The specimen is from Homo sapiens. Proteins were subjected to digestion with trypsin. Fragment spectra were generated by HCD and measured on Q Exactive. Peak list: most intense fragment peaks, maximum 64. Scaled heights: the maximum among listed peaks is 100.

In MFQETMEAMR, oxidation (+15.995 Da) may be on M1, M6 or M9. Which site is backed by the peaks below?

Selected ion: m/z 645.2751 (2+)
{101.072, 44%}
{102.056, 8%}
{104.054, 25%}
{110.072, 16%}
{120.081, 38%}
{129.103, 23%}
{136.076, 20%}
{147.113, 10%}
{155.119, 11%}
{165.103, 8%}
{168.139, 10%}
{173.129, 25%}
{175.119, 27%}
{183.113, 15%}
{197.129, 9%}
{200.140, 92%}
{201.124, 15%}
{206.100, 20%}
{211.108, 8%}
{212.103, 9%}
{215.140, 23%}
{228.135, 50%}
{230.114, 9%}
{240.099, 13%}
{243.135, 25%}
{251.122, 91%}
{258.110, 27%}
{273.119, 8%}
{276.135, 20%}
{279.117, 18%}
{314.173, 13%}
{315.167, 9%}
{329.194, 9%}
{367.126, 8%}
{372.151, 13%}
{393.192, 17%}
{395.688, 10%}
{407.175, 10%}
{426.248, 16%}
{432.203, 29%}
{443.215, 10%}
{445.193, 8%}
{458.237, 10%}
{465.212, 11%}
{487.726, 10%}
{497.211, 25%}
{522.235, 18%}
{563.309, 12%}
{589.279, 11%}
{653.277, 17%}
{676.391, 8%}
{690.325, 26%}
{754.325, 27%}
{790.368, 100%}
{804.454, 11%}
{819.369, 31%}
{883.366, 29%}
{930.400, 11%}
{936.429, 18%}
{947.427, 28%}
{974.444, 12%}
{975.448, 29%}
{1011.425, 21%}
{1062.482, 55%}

There is a fit between y3 at 393.192 and y4 at 522.235 and M9, and none between y3 at 393.192 and y4 at 522.235 and M6. ion(s): y6 at 754.325, y7 at 883.366 and y8 at 1011.425 | fits: M9 | does not fit: M1. M9 is the site: MFQETMEAM[Oxidation]R.

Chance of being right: 99%
Peaks accounted for: 101.072 Q immonium; 102.056 E immonium; 104.054 M immonium; 120.081 F immonium; 175.119 y1; 251.122 a2; 279.117 b2; 329.194 y3-CH4SO; 393.192 y3; 407.175 b3; 458.237 y4-CH4SO; 497.211 y8-H2O²⁺; 522.235 y4; 589.279 y5-CH4SO; 653.277 y5; 690.325 y6-CH4SO; 754.325 y6; 819.369 y7-CH4SO; 883.366 y7; 947.427 y8-CH4SO; 1011.425 y8